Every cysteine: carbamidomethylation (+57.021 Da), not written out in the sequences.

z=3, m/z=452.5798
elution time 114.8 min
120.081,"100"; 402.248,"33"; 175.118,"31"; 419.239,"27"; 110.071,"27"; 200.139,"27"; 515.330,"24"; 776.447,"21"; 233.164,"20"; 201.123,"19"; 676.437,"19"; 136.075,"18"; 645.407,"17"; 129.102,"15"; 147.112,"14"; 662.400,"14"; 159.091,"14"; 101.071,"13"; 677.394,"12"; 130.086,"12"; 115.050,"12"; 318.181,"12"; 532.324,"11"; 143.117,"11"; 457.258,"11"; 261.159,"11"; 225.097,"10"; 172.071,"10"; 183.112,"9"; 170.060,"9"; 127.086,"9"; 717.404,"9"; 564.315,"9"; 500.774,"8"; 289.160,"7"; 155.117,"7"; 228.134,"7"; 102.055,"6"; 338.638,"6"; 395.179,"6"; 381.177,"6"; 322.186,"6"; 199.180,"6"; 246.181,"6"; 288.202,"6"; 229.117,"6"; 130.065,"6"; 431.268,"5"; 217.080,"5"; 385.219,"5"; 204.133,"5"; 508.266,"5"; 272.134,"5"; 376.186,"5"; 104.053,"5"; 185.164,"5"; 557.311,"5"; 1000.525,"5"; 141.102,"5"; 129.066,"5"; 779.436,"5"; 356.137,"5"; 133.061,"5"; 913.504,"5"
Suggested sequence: GGGAISHMLLPFR
Chance of being right: 0.99
Modifications: none
Theoretical neutral mass: 1354.7180 Da
Error: -0.3 ppm
Bond coverage: 11 of 12
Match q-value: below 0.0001
Organism: Mus musculus
Precursor neutral mass: 1354.718 Da
Order not fixed by the main ion series: none
Ions assigned:
  175.118 y(1)
  322.186 y(2)
  419.239 y(3)
  532.324 y(4)
  645.407 y(5)
  776.447 y(6)
  913.504 y(7)
  457.258 y(7)(2+)
  500.774 y(8)(2+)
  557.311 y(9)(2+)
  115.050 b(2)
  172.071 b(3)
  225.097 b(4)-H2O
  356.137 internal SHM
  104.053 immonium M
  110.071 immonium H
  120.081 immonium F

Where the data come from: In terms of species, the sample is from Mus musculus. Sample details: genotype: wild type. Protease for the digest: trypsin. The fragmentation method was HCD, and the measurements were made on Q Exactive Plus.